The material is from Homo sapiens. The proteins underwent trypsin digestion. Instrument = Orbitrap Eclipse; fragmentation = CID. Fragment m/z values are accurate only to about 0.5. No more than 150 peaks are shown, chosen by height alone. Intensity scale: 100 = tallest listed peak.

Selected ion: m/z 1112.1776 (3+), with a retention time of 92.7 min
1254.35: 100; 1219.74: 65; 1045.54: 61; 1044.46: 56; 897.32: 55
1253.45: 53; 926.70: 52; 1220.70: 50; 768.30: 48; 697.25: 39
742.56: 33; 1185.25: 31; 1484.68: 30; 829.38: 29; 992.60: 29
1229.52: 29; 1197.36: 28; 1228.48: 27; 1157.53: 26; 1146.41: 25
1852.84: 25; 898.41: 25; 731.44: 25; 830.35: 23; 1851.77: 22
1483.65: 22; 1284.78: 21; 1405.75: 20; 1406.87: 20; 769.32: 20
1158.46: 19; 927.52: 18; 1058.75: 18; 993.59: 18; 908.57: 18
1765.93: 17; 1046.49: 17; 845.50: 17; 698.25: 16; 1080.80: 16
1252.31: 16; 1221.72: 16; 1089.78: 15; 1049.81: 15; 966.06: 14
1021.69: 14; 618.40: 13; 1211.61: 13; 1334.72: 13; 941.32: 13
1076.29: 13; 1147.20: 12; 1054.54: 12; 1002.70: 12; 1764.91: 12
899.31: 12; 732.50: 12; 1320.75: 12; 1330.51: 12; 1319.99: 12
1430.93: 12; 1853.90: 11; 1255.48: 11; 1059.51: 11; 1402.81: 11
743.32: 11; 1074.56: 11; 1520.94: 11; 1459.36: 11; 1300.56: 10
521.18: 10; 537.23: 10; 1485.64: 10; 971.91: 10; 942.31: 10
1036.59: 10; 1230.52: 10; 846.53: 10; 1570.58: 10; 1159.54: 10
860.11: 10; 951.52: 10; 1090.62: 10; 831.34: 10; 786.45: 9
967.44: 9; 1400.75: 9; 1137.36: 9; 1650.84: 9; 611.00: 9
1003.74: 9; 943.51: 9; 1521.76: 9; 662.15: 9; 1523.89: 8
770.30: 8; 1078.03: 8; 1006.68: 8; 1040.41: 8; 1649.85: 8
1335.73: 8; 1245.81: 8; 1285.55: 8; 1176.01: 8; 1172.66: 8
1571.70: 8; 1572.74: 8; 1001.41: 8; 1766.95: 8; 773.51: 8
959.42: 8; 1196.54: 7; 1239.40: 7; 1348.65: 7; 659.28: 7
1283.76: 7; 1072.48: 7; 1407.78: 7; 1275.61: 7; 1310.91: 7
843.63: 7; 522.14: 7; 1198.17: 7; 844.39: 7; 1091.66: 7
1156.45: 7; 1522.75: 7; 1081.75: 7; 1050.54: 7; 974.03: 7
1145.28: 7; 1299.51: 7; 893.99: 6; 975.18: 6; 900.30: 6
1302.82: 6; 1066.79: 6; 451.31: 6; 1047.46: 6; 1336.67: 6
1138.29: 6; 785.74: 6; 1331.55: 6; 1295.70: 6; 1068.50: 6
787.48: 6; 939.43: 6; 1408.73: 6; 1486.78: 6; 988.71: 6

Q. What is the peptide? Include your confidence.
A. [+304.2071]-IAEINFNIDADEDSPSAALFEAC[+57.0215]C[+57.0215]SDR, confident, 99%

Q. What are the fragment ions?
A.
y4	537.23
b3	618.40
y5	697.25
y5 13C	698.25
b4	731.44
b4 13C	732.50
y13++	742.56
y6	768.30
y6 13C	769.32
y15++	843.63
b5	845.50
b5 13C	846.53
y7	897.32
y7 13C	898.41
b14++	926.70
b6	992.60
b6 13C	993.59
y8	1044.46
y19++	1058.75
b18++	1089.78
y9	1157.53
y9 13C	1158.46
b8 or b20++	1219.74
y10	1228.48
y22++	1245.81
y11	1299.51
y23++	1302.82
b9	1334.72
b9 13C	1335.73
b10	1405.75
b10 13C	1406.87
y26++	1459.36
y13	1483.65
y14	1570.58
b12	1649.85
b12 13C	1650.84
b13	1764.91

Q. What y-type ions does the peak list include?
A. y4, y5, y6, y7, y8, y9, y10, y11, y13, y14, y15, y19, y22, y23 and y26.

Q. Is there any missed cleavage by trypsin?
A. No missed sites.

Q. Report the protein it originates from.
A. Serine/threonine-protein phosphatase 6 regulatory subunit 2 (PPP6R2, O75170), residues 600 to 626.